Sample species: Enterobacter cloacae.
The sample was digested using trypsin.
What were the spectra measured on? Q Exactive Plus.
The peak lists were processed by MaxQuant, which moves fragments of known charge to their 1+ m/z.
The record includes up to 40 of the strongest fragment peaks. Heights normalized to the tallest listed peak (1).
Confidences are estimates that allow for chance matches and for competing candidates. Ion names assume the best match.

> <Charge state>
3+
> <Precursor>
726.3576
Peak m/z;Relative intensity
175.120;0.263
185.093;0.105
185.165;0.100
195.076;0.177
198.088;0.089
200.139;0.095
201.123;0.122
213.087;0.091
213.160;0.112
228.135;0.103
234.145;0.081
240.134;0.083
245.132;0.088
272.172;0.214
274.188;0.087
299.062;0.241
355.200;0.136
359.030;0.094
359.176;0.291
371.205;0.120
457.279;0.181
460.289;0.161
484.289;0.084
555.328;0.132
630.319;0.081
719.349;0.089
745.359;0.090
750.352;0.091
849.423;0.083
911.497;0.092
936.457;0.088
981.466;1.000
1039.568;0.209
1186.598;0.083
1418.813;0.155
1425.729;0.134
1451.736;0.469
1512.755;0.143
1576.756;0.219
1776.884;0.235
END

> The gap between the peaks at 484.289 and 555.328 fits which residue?
Difference 71.039, in line with alanine (A) (residue mass 71.037).

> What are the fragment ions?
234.145 = y2, 371.205 = y3, 484.289 = y4, 555.328 = y5, 911.497 = y8, 1039.568 = y9, 1186.598 = y10, 745.359 = y13^2, 1576.756 = y14, 1776.884 = y16, 1425.729 = y13-CH4SO, 1512.755 = y14-CH4SO, 213.087 = b2-H2O

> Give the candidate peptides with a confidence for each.
1) ETGLSLSGM(ox)VM(ox)QNELALHSK	99%